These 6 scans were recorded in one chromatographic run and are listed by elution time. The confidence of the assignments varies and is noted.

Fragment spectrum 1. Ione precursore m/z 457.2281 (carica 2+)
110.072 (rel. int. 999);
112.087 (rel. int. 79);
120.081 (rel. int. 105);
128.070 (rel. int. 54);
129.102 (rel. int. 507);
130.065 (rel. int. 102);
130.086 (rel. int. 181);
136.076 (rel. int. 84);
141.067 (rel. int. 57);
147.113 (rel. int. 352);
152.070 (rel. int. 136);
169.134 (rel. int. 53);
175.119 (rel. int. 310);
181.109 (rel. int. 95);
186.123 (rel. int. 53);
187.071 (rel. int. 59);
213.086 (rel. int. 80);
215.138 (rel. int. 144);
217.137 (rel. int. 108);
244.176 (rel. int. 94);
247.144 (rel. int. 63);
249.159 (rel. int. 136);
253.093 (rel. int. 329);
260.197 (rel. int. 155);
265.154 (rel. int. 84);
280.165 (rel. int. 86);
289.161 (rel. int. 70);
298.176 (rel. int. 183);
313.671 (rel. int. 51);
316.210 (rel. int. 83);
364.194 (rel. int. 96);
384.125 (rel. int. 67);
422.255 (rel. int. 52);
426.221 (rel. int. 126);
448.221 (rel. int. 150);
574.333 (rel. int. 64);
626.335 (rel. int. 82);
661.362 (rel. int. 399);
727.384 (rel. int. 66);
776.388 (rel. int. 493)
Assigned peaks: 175.119 (y1 +R) | 574.333 (y5) | 661.362 (y6 +S) | 776.388 (y7 +D) | 253.093 (b2 +HD) | 448.221 (precursor-H2O 2+) | 110.072 (immonium H) | 112.087 (immonium R-NH3)
Call: HDSASLQR
P(correct): 0.99
Other contenders: -
Monoisotopic mass: 912.4413 Da
Cleavages seen: 4 of 7
Organism: Marchantia polymorpha
Order not fixed by the main ion series: A4-Q7

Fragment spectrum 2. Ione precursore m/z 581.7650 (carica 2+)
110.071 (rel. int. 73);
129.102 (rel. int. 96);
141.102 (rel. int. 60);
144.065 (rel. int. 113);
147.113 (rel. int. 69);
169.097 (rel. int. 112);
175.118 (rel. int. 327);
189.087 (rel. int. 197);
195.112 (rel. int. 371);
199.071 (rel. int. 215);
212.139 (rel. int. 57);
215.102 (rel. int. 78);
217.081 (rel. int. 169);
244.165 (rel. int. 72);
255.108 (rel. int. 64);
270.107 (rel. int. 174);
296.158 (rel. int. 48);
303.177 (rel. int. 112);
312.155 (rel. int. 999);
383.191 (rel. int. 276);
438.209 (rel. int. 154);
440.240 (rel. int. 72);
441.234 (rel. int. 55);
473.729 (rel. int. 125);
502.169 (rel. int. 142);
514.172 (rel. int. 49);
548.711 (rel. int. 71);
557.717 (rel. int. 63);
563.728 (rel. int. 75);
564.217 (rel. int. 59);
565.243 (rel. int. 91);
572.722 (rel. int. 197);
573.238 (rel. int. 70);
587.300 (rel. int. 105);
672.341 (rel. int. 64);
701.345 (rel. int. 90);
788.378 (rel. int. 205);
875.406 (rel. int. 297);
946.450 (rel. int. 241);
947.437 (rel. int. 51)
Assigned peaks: 175.118 (y1 +R) | 303.177 (y2 +Q) | 440.240 (y3 +H) | 587.300 (y4 +F) | 701.345 (y5 +N) | 788.378 (y6 +S) | 875.406 (y7 +S) | 438.209 (y7 2+) | 946.450 (y8 +A) | 473.729 (y8 2+) | 217.081 (b2 +DT) | 199.071 (b2-H2O) | 270.107 (b3-H2O) | 189.087 (a2) | 110.071 (immonium H)
Call: DTASSNFHQR
P(correct): 0.99
Other contenders: -
Monoisotopic mass: 1161.5163 Da
Cleavages seen: 8 of 9
Order not fixed by the main ion series: D1-T2

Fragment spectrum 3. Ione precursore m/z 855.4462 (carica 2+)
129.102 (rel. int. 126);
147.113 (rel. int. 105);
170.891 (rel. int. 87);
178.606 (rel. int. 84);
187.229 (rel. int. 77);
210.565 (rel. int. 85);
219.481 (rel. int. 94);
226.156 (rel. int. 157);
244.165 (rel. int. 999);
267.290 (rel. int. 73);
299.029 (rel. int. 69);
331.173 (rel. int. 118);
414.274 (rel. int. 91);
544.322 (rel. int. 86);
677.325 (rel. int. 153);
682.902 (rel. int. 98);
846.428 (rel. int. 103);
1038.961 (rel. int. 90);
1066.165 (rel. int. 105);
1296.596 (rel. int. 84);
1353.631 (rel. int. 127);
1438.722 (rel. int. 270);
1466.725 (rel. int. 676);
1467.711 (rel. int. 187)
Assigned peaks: 147.113 (y1 +K) | 244.165 (y2 +P) | 414.274 (y4 +GL) | 331.173 (b3 +SSR) | 1353.631 (b14) | 677.325 (b14 2+) | 1466.725 (b15 +L) | 129.102 (y1-H2O) | 226.156 (y2-H2O) | 1438.722 (a15) | 846.428 (precursor-H2O 2+)
Call: SSRPQTPEVGAGEGLPK
P(correct): 0.90
Other contenders: -
Monoisotopic mass: 1708.8744 Da
Cleavages seen: 5 of 16
Organism: Marchantia polymorpha
Order not fixed by the main ion series: S1-R3, P4-E13

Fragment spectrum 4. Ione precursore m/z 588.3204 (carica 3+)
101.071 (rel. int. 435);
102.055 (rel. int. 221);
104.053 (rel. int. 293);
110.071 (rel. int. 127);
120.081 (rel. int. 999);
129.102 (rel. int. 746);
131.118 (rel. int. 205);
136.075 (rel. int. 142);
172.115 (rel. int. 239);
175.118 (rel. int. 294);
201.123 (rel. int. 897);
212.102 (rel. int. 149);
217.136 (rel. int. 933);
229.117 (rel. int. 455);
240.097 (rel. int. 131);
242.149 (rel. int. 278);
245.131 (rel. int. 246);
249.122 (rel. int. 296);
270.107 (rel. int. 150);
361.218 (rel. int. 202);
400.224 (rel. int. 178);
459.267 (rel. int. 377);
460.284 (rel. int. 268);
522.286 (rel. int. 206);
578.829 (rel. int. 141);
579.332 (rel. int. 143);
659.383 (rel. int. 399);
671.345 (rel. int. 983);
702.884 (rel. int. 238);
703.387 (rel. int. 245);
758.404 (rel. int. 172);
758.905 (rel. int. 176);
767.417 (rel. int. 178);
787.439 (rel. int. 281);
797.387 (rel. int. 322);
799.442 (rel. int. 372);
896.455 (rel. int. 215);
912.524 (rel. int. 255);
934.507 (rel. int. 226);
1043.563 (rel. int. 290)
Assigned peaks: 797.387 (y7) | 896.455 (y8 +V) | 242.149 (b2 +IQ) | 129.102 (y1-H2O) | 201.123 (y2-NH3) | 101.071 (immonium Q) | 102.055 (immonium E) | 110.071 (immonium H)
Call: IQQLEAALVDAQQHAK
P(correct): 0.60
Other contenders: something else, probability 0.40
Likely co-fragmented peptide: MIDDKNIFQAQVVSR (3+, m/z 588.64): 175.118 (y1) | 245.131 (b2) | 361.218 (y3) | 659.383 (y6) | 787.439 (y7) | 934.507 (y8)

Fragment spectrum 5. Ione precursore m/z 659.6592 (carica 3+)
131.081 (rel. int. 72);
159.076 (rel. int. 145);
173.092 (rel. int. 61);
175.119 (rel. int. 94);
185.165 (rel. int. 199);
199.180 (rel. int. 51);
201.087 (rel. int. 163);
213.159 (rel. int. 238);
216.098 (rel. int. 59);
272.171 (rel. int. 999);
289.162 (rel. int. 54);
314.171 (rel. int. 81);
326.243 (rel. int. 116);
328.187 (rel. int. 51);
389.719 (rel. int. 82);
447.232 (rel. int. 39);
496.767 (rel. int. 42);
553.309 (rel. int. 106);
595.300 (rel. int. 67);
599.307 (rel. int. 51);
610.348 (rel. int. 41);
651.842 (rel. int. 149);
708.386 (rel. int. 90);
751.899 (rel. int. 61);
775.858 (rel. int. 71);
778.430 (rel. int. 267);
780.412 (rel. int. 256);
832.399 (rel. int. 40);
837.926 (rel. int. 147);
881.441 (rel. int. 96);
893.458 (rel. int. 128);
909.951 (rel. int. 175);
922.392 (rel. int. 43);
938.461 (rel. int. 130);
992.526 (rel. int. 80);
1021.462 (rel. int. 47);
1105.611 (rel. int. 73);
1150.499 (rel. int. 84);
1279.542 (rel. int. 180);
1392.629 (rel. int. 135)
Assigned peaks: 175.119 (y1 +R) | 272.171 (y2 +P) | 775.858 (y13 2+) | 832.399 (y14 2+ +I) | 201.087 (b2 +EA) | 314.171 (b3 +I) | 173.092 (a2)
Call: EAIIEEVAEGYRETDPR
P(correct): 0.90
Other contenders: -
Monoisotopic mass: 1975.9487 Da
Cleavages seen: 5 of 16
Organism: Marchantia polymorpha
Order not fixed by the main ion series: E1-A2, E5-D15

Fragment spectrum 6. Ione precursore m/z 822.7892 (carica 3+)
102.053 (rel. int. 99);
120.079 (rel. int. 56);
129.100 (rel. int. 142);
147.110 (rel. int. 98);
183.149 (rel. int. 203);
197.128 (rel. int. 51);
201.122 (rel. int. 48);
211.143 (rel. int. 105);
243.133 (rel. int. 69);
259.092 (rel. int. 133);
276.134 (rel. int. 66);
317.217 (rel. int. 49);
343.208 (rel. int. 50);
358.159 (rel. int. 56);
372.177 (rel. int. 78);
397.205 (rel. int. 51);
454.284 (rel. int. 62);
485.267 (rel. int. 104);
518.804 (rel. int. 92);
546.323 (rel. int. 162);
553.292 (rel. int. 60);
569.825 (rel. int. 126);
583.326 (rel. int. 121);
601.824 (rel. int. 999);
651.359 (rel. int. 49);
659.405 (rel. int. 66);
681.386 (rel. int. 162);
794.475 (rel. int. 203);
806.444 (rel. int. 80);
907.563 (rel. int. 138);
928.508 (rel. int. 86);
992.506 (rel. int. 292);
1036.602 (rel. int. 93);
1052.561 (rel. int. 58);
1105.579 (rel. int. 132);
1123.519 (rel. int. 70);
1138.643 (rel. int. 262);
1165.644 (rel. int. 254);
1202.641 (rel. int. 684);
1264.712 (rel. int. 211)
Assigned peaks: 147.110 (y1 +K) | 317.217 (y3 +GI) | 546.323 (y6 +GTA) | 659.405 (y7 +I) | 806.444 (y8 +M[Oxidation]) | 992.506 (y10 +GE) | 1105.579 (y11 +L) | 1202.641 (y12 +P) | 601.824 (y12 2+) | 651.359 (y13 2+ +V) | 485.267 (b4) | 681.386 (b6 +PV) | 794.475 (b7 +L) | 907.563 (b8 +I) | 454.284 (b8 2+) | 1036.602 (b9 +E) | 518.804 (b9 2+) | 1165.644 (b10 +E) | 583.326 (b10 2+) | 1264.712 (b11 +V) | 928.508 (y10-CH4SO) | 1138.643 (y12-CH4SO) | 569.825 (y12-CH4SO 2+) | 183.149 (int PL-CO) | 197.128 (int PV) | 211.143 (int PL) | 243.133 (int IE) | 259.092 (int EE) | 358.159 (int EEV) | 372.177 (int IEE) | 397.205 (int PLGE) | 102.053 (immonium E)
Call: IKNEPVLIEEVPLGEM[Oxidation]IGTAGIK
P(correct): 0.99
Other contenders: -
Monoisotopic mass: 2465.3451 Da
Cleavages seen: 14 of 22
Order not fixed by the main ion series: I1-E4, P5-V6, G14-E15, G18-A20, G21-I22

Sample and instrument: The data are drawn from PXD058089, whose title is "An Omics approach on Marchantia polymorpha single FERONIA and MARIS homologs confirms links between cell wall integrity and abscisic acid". The sample under study is from Marchantia polymorpha. Sample details: run type: fraction series; material: thallus with rhizoids; pooled conditions: Tak-1, Tak-2, Mpfer-1, Mpmri-1; extract: strong cation exchange fractionation; fraction: SCX fraction 8. Digestion: trypsin. Which instrument and fragmentation? Q Exactive Plus and HCD.